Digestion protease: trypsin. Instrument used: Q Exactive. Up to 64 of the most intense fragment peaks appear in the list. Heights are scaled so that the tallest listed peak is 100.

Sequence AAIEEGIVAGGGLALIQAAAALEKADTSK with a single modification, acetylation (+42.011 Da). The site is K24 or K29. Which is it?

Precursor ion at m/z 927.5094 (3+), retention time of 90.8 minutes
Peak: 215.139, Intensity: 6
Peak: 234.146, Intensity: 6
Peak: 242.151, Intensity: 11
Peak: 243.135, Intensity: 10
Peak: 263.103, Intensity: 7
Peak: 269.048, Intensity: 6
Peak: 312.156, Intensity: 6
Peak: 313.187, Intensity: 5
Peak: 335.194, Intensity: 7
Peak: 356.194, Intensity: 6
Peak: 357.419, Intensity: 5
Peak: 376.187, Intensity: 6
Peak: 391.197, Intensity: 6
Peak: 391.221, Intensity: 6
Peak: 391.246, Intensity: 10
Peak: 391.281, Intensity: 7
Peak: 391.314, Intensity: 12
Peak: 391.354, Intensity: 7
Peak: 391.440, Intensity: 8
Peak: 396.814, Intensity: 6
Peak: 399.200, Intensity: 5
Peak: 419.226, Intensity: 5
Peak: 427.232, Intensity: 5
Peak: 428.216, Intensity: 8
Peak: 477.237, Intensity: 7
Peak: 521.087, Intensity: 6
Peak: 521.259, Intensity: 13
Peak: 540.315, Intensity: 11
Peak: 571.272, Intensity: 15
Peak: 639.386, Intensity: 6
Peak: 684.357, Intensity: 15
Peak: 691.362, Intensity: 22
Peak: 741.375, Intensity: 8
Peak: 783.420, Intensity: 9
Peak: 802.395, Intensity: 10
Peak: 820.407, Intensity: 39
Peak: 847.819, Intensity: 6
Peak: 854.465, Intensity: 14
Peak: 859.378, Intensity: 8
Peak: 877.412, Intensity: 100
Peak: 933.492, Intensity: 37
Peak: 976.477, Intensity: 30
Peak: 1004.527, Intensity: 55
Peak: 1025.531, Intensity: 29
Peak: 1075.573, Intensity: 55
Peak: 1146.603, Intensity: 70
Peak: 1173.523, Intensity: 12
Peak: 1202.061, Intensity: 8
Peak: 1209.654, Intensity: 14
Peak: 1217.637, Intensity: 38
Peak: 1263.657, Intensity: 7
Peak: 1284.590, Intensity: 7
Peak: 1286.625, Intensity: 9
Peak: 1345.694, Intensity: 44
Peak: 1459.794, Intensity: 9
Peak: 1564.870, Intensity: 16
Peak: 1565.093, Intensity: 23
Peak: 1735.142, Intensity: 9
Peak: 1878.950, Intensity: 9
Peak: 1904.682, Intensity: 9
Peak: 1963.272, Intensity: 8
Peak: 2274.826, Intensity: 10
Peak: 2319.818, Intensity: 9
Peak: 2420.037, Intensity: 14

The fragment evidence, y(2) at 234.146, y(3) at 335.194 and y(5) at 521.259, agrees with K24 but not with K29. The site is K24: AAIEEGIVAGGGLALIQAAAALEK[Acetyl]ADTSK.

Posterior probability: 90%
Peak annotations:
- 215.139: int. IE-28
- 234.146: y(2)
- 242.151: int. IQ
- 243.135: int. IE
- 313.187: int. IQA
- 335.194: y(3)
- 521.259: y(5)
- 571.272: b(6)
- 684.357: b(7)
- 691.362: y(6)
- 783.420: b(8)
- 802.395: y(7)-18
- 820.407: y(7)
- 854.465: b(9)
- 933.492: y(8)
- 1004.527: y(9)
- 1025.531: b(12)
- 1075.573: y(10)
- 1146.603: y(11)
- 1209.654: b(14)
- 1217.637: y(12)
- 1345.694: y(13)